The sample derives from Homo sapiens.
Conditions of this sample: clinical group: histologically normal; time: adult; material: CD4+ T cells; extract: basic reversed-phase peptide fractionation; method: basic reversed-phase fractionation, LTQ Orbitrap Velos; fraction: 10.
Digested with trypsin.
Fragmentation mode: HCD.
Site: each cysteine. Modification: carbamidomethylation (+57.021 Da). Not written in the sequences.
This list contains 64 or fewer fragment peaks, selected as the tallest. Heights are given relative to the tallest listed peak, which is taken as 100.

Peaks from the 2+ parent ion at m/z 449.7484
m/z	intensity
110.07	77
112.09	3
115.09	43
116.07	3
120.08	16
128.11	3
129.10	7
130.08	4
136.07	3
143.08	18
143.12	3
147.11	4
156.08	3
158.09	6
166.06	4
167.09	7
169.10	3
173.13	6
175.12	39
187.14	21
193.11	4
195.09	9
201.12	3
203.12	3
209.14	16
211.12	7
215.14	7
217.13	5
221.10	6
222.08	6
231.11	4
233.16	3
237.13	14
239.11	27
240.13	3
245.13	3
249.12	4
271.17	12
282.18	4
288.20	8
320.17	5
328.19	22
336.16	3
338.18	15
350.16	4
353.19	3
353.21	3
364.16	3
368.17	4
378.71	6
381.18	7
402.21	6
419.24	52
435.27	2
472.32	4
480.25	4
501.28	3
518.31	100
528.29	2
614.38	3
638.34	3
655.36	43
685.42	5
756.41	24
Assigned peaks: y1 +R = 175.12 | y2 +I = 288.20 | y3 +M = 419.24 | y4 +V = 518.31 | y5 +H = 655.36 | y5^2 = 328.19 | y6 +T = 756.41 | y6^2 = 378.71 | b1 +[Carbamyl]-V = 143.08 | b3 +TH = 381.18 | b4 +V = 480.25 | y1-NH3 = 158.09 | y2-NH3 = 271.17 | y3-NH3 = 402.21 | y4-NH3 = 501.28 | y5-NH3 = 638.34 | a1 = 115.09 | a3 = 353.19 | internal VM-CO = 203.12 | internal HV-CO = 209.14 | internal TH-CO = 211.12 | internal MI-CO = 217.13 | internal TH-H2O = 221.10 | internal VM = 231.11 | internal HV = 237.13 | internal TH = 239.11 | internal MI = 245.13 | internal THV-H2O = 320.17 | internal THV = 338.18 | internal HVM = 368.17 | immonium H = 110.07 | immonium R-NH3 = 112.09
Putative peptide: [Carbamyl]-VTHVMIR (confidence 0.99)
Chemical formula: C38H67N13O10S
Monoisotopic mass: 897.4855 Da
Precursor mass error: -3.6 ppm
Explained intensity: 79%
Cleavages seen: 6 of 6
Source protein: Tyrosine-protein phosphatase non-receptor type 11 (PTPN11, Q06124)
Residues: 167-173
Order not shown by the fragments: none